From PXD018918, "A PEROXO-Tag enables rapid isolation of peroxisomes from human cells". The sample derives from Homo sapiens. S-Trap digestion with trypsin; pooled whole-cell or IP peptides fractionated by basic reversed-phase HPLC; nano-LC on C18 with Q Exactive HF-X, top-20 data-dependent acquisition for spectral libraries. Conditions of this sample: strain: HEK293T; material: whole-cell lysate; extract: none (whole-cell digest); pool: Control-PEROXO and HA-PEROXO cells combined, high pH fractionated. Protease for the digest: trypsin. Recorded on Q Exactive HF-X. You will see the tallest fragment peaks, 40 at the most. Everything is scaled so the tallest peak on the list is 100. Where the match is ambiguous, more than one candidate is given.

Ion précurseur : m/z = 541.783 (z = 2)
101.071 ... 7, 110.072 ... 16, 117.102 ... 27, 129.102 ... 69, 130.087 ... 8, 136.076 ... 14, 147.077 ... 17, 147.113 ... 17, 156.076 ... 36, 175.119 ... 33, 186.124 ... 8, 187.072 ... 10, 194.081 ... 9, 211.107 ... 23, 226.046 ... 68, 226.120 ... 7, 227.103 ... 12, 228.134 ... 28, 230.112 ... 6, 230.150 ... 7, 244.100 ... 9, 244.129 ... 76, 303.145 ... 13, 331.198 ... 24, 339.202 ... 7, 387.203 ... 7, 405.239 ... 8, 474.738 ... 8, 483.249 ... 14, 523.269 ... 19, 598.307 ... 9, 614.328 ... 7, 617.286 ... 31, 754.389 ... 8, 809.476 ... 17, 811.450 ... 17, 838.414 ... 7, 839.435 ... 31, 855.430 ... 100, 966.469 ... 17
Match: VQTERPQPQ
Assignment confidence: 0.99
Theoretical neutral mass: 1081.5516 Da; Share of listed intensity explained: 42%; Cleavages seen: 5 of 8; Organism: Homo sapiens; Precursor neutral mass: 1081.551 Da; Residues whose order the peaks leave open: V1-Q2, E4-R5, P6-Q7
Annotated peaks: Imm-Q 101.07 | y1 147.08 | b2-NH3 211.11 | y2-H2O 226.12 | y2-NH3 227.10 | b2 228.13 | y2 244.13 | y8-H2O^2+ 483.25 | b5 614.33 | y6 754.39 | y7-NH3 838.41 | b7 839.44 | y7 855.43 | y8-NH3 966.47